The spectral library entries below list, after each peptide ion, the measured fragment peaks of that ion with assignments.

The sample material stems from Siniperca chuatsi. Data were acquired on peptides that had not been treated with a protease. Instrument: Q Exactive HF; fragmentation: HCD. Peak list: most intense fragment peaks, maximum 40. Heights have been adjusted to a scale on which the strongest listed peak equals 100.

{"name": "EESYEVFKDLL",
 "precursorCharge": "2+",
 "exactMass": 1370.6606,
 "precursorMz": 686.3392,
 "m_z": [102.0555,110.0716,120.0810,129.1024,132.1022,136.0759,173.1287,195.0763,201.1231,213.0868,223.1075,229.1183,231.0976,235.1188,241.0817,251.1021,259.0923,276.1705,293.1129,328.1132,357.0675,359.0276,361.0268,380.1458,391.1971,431.0890,445.1711,463.1804,488.3097,490.2656,491.1798,504.2811,603.3509,619.3068,620.2186,635.3781,734.4470,863.4890,1109.4738,1127.4979],
 "abundance": [25.8,18.7,26.3,100.0,23.9,91.8,11.3,14.5,23.0,19.2,32.0,18.7,44.5,14.3,33.7,18.6,32.4,30.2,22.6,28.9,11.2,15.1,18.1,22.7,18.6,14.2,15.8,14.9,31.3,15.6,17.0,16.1,11.3,12.8,13.6,31.2,16.2,11.2,15.4,11.9],
 "assignment": ["a1","","Imm-F","","y1","Imm-Y","","","internal EV-CO","","internal SY-CO","internal EV","a2","","b2-H2O","internal SY","b2","internal FK","internal YE","b3-H2O","","","","internal ESY","internal FKD","","","","y4","internal VFKD","b4-H2O","internal EVFK","","","b5-H2O","y5","y6","y7","b9-H2O","b9"]}
How sure: secure